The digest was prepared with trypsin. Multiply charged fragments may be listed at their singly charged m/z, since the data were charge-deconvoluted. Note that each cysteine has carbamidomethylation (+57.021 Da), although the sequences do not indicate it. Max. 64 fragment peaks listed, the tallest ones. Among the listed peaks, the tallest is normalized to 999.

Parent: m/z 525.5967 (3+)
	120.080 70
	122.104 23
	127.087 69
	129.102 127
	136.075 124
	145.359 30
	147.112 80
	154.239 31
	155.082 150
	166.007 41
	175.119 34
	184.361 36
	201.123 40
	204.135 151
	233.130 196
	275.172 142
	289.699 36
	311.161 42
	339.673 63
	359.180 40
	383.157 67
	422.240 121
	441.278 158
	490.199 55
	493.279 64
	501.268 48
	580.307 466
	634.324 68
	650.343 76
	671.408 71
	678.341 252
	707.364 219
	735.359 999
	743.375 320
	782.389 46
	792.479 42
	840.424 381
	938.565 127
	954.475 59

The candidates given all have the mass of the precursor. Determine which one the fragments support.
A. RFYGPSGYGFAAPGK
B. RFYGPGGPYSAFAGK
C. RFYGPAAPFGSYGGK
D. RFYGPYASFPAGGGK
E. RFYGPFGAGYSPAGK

Select B (RFYGPGGPYSAFAGK). b and y ions that find a matching peak: 4 for A, 13 for B, 4 for C, 4 for D and 5 for E.

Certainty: 0.99
Fragment matches:
m/z 120.080: F immonium
m/z 127.087: int(GP-CO)
m/z 129.102: y1-H2O
m/z 136.075: Y immonium
m/z 147.112: y1
m/z 155.082: int(GP)
m/z 204.135: y2
m/z 275.172: y3
m/z 311.161: b5++
m/z 339.673: b6++
m/z 359.180: b7-H2O++
m/z 422.240: y4
m/z 493.279: y5
m/z 580.307: y6
m/z 650.343: a6
m/z 678.341: b6
m/z 707.364: a7
m/z 735.359: b7
m/z 743.375: y7
m/z 840.424: y8
m/z 954.475: y10